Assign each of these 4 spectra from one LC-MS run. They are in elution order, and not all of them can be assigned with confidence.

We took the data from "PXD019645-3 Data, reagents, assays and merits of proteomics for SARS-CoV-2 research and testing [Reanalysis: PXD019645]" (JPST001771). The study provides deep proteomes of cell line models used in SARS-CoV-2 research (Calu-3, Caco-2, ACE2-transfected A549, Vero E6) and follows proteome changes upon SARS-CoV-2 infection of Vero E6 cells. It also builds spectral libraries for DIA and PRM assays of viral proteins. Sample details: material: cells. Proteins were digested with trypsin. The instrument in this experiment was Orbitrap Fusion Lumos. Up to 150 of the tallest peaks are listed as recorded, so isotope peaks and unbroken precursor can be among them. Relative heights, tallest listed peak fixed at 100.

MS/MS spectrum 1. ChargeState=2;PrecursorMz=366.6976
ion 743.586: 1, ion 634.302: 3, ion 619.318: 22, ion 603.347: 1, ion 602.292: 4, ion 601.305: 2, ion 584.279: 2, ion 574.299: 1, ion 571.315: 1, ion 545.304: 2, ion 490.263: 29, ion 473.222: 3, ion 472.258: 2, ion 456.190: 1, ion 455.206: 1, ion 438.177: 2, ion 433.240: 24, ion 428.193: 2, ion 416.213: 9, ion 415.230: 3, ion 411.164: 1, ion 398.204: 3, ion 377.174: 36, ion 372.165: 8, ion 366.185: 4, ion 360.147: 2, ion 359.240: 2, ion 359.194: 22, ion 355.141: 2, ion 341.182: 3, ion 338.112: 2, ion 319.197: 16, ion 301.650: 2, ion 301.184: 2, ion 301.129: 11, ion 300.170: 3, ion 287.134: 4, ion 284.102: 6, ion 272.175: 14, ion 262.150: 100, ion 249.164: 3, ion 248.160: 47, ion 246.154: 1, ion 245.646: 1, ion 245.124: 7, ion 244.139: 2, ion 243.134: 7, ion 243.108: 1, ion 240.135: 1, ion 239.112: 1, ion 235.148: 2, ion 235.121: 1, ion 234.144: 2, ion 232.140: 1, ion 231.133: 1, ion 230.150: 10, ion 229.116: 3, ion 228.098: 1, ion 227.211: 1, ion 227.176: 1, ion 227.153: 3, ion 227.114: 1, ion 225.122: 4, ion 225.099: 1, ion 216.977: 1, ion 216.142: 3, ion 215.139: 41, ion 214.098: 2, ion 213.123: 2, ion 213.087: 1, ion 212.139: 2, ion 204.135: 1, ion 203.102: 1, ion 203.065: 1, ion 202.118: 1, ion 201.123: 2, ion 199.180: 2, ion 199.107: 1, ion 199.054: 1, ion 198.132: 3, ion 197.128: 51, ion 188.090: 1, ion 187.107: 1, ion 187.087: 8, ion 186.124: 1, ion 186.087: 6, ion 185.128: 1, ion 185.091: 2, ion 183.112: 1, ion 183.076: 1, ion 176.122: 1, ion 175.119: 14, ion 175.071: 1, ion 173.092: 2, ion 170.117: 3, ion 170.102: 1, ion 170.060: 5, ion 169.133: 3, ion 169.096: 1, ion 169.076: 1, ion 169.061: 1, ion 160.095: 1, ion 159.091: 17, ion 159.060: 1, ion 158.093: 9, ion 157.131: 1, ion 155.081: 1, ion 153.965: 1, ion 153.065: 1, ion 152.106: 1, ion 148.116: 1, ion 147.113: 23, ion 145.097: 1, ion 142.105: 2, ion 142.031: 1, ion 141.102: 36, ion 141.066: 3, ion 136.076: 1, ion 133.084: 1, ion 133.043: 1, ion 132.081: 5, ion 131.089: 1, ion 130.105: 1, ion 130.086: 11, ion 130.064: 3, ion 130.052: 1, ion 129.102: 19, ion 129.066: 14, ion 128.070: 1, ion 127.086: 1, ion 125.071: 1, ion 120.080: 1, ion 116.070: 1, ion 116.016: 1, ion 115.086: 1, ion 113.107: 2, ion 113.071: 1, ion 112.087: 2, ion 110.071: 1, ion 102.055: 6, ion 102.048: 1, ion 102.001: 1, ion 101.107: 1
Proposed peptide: ELGNTAK
Conf.: moderate, 80%
Other candidates: another sequence or form [very low, 20%]
Fragment ions: 101.107 imm. K, 102.055 a1, 129.102 y1-H2O, 130.086 y1-NH3, 131.089 y1-NH3 13C, 147.113 y1, 148.116 y1 13C, 201.123 y2-NH3, 215.139 a2, 216.142 a2 13C, 225.122 b2-H2O, 243.134 b2, 244.139 b2 13C, 287.134 NTA internal, 301.184 y3-H2O, 319.197 y3, 415.230 y4-H2O, 416.213 y4-NH3, 433.240 y4, 490.263 y5, 603.347 y6

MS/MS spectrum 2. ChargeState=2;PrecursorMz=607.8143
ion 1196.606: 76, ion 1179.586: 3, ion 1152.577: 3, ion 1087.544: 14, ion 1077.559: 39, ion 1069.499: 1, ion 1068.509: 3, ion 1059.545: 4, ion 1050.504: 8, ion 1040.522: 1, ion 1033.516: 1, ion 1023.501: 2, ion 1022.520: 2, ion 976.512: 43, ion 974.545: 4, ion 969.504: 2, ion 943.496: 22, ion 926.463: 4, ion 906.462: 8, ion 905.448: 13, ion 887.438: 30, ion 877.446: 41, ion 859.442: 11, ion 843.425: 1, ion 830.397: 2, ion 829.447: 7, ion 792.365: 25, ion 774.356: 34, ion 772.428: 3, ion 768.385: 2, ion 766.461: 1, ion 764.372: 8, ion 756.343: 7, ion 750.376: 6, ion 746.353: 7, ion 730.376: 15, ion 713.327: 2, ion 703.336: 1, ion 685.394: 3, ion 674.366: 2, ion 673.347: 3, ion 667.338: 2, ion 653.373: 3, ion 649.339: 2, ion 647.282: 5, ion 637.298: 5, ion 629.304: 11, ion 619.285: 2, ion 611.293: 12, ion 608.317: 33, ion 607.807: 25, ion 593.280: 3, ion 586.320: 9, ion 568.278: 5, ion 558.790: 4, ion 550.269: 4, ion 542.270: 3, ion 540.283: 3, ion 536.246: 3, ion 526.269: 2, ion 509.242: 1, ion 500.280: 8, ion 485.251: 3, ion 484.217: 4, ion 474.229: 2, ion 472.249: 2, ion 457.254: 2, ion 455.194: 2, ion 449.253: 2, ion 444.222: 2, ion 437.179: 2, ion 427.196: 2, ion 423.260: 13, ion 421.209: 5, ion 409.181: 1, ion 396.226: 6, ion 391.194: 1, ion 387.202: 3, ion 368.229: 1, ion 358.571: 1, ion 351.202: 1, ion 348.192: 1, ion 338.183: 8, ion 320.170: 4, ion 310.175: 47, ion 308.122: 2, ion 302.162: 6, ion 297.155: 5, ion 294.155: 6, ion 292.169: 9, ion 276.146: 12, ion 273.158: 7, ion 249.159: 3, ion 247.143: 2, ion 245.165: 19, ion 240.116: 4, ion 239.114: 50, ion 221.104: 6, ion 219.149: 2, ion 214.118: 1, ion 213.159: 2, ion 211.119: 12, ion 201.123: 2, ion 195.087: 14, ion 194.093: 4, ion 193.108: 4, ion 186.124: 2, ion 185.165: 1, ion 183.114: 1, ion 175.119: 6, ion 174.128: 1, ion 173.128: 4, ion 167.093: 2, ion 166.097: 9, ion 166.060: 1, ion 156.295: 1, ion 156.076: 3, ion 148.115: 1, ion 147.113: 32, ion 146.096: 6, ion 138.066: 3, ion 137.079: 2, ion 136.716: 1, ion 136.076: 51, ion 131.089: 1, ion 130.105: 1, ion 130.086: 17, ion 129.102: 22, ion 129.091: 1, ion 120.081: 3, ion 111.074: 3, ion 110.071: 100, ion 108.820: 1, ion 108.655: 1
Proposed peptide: not identified

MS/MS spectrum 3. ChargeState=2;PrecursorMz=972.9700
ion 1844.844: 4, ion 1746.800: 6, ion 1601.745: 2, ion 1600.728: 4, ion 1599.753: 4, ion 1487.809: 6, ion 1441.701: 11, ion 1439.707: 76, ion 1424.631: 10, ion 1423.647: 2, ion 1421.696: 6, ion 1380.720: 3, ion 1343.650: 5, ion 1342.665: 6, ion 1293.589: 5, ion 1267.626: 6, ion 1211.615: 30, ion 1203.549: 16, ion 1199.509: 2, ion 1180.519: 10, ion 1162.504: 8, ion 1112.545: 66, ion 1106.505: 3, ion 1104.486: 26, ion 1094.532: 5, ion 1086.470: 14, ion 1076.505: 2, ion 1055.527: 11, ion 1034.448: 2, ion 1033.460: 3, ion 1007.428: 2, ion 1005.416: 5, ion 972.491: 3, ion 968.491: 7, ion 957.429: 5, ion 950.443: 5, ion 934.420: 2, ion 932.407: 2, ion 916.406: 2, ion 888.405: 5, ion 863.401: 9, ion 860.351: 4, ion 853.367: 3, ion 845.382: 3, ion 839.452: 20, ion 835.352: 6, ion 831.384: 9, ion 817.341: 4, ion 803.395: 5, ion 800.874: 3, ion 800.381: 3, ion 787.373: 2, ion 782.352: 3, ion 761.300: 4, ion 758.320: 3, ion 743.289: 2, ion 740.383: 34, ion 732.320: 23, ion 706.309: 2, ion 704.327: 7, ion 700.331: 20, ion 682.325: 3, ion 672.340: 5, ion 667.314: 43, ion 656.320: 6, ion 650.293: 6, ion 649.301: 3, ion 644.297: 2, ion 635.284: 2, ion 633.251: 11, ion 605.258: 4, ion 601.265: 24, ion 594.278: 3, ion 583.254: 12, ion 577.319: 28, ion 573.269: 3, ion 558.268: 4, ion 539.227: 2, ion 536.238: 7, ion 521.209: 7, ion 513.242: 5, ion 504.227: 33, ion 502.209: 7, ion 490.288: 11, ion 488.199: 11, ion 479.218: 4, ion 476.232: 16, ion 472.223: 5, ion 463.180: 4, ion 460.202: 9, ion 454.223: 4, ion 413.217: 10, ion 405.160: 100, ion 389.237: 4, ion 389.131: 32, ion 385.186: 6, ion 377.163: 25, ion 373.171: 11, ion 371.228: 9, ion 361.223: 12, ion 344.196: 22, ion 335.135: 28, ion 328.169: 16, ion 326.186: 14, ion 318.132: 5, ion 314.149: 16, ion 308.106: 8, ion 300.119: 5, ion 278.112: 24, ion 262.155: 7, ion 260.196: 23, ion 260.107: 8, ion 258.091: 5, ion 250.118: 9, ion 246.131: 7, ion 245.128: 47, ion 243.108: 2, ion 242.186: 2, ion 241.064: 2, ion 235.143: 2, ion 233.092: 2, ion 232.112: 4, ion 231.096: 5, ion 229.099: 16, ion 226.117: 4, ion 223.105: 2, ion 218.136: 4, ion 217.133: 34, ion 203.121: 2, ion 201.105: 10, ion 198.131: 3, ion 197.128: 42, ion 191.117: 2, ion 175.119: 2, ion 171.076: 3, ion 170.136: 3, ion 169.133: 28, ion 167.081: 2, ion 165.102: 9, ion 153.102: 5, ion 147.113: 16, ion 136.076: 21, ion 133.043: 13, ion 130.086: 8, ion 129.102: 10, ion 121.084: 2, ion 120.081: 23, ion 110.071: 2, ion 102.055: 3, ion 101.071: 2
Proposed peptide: unassigned

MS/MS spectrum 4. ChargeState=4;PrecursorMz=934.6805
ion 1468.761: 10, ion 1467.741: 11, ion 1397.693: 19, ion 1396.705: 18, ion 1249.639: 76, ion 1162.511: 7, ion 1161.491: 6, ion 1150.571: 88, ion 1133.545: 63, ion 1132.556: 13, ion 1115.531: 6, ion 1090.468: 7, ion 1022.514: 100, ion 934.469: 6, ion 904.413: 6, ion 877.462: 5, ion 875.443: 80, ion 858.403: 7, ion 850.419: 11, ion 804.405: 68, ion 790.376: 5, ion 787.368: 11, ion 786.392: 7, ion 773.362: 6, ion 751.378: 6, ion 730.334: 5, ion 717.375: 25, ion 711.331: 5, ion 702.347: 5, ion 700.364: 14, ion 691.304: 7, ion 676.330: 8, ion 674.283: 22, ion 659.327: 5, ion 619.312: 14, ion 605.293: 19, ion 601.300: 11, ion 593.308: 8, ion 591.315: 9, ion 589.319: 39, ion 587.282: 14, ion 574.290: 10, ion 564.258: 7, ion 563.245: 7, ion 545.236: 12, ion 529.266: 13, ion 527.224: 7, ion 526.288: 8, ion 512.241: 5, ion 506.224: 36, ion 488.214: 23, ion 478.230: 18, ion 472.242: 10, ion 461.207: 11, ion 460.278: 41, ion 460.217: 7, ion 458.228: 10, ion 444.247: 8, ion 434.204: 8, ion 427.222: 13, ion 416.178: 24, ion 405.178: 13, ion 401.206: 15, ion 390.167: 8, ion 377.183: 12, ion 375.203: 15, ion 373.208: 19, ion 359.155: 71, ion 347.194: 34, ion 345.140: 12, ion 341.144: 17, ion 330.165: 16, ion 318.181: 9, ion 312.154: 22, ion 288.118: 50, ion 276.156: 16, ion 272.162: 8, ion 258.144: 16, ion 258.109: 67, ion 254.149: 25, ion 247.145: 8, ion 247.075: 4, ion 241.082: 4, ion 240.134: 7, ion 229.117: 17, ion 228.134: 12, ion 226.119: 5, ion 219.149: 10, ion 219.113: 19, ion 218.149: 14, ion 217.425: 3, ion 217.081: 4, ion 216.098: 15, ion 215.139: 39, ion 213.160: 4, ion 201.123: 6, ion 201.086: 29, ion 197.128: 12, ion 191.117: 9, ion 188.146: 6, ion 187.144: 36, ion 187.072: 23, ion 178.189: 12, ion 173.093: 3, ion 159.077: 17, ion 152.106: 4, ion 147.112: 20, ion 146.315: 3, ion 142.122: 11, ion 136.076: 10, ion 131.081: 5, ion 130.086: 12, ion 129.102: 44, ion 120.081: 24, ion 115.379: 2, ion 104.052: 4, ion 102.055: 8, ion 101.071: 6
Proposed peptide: no confident match